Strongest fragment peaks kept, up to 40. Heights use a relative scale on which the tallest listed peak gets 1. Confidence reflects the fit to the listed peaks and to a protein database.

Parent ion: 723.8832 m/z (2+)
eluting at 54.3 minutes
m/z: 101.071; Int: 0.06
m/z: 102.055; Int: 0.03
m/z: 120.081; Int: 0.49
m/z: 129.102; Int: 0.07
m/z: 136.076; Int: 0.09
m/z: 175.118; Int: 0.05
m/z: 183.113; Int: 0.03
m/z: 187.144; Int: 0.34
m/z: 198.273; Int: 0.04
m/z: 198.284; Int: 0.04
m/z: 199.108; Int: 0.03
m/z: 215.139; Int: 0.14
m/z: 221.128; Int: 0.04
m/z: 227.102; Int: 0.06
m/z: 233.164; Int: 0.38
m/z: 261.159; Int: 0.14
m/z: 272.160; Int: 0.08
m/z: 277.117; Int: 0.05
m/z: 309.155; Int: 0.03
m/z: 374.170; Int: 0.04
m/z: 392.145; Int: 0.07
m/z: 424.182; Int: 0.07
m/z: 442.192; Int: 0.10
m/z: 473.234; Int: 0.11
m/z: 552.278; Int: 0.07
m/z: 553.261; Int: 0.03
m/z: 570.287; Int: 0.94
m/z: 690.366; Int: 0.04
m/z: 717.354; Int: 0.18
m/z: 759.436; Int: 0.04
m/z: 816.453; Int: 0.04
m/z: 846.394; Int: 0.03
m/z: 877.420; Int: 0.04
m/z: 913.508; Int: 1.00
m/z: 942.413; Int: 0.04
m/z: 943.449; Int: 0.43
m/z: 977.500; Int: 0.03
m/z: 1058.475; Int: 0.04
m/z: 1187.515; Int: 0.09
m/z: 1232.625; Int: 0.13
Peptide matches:
1. TLGFDPGPITATTR (90%)
Formula: C64H103N17O21
Calculated monoisotopic mass: 1445.7514 Da
Matched intensity: 40%
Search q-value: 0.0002
Taxon: Schistosoma mansoni
Observed mass: 1445.752 Da
Fragment annotation: 120.081 -> imm F, 175.118 -> y1, 187.144 -> a2, 215.139 -> b2, 272.160 -> b3, 759.436 -> y7, 816.453 -> y8, 913.508 -> y9, 1232.625 -> y12
Probably mixed in: LFEDPEFPPNDK (2+, m/z 724.34): 261.159 -> b2, 473.234 -> y4, 570.287 -> y5, 717.354 -> y6, 846.394 -> y7, 943.449 -> y8, 1058.475 -> y9, 1187.515 -> y10

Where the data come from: The origin of the sample is Schistosoma mansoni. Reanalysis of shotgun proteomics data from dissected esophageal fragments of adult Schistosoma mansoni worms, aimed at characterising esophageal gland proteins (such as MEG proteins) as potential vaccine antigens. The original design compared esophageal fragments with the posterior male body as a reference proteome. Recorded for this sample: material: esophageal fragment of adult worm; time: adult, 45 days after mouse infection. Cleavage enzyme: trypsin. Run on Q Exactive HF.